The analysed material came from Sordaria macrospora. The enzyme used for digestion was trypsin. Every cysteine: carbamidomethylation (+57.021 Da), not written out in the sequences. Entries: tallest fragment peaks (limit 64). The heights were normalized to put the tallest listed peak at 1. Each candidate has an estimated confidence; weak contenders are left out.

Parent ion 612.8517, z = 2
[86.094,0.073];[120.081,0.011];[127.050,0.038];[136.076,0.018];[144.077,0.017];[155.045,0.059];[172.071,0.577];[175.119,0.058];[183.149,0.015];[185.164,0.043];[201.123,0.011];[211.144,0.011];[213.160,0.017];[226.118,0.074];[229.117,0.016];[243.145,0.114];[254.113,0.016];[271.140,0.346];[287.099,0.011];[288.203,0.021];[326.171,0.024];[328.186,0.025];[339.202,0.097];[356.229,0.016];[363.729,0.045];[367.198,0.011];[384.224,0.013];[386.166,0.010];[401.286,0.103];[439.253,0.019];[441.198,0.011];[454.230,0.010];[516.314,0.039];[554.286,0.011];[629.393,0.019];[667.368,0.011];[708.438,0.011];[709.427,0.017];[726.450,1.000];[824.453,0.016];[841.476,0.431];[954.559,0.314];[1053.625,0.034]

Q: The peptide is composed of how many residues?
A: It has 11 residues.

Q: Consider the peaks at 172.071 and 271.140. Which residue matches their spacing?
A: The two peaks differ by 99.069; this matches valine (V), residue mass 99.068.

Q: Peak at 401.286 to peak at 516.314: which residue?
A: Observed 115.028, residue mass 115.027, matched to aspartate (D).

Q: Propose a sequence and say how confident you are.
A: GNVIDPLDIIR (99%)

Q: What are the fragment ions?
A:
| m/z | ion |
|---|---|
| 144.077 | a2 |
| 155.045 | b2-NH3 |
| 172.071 | b2 |
| 175.119 | y1 |
| 183.149 | internal-PL-CO |
| 185.164 | internal-VI-CO |
| 201.123 | internal-ID-CO |
| 211.144 | internal-PL |
| 213.160 | internal-VI |
| 229.117 | internal-ID |
| 243.145 | a3 |
| 254.113 | b3-NH3 |
| 271.140 | b3 |
| 288.203 | y2 |
| 326.171 | internal-IDP |
| 328.186 | internal-VID |
| 356.229 | a4 |
| 363.729 | y6 2+ |
| 367.198 | b4-NH3 |
| 384.224 | b4 |
| 401.286 | y3 |
| 439.253 | internal-IDPL |
| 441.198 | internal-DPLD |
| 516.314 | y4 |
| 629.393 | y5 |
| 708.438 | y6-H2O |
| 709.427 | y6-NH3 |
| 726.450 | y6 |
| 824.453 | y7-NH3 |
| 841.476 | y7 |
| 954.559 | y8 |
| 1053.625 | y9 |

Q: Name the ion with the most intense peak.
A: Ion: y6. m/z: 726.450. Corresponds to the last 6 residues (PLDIIR), charge 1+.